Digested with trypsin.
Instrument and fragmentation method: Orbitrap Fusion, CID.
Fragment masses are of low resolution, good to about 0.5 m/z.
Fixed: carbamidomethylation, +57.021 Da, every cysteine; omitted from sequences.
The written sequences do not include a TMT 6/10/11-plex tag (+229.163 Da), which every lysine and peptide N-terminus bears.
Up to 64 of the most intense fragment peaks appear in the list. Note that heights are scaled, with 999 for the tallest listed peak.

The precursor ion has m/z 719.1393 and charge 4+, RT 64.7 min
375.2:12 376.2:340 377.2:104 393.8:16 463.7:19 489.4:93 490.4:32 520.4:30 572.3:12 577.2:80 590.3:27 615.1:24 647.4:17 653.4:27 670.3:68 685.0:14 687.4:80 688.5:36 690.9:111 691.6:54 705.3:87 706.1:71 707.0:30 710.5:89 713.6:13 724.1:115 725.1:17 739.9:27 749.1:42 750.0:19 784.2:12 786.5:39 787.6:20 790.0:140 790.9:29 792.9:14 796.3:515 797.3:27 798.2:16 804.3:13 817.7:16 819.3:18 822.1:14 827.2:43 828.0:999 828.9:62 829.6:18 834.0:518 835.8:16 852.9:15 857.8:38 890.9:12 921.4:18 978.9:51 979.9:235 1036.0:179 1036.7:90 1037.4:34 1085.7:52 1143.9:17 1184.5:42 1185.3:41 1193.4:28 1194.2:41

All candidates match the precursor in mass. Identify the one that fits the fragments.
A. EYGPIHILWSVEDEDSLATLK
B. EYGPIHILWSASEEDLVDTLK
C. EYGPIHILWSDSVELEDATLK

Candidate B.

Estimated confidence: 0.99
Labelled peaks:
- y1, 376.2
- y1 13C, 377.2
- y2, 489.4
- y2 13C, 490.4
- b7^2, 520.4
- y3, 590.3
- y4-18, 687.4
- y4-18 13C, 688.5
- y4, 705.3
- b11^2, 749.1
- y5-18, 786.5
- y5-18 13C, 787.6
- b15^2, 978.9
- b16^2, 1036.0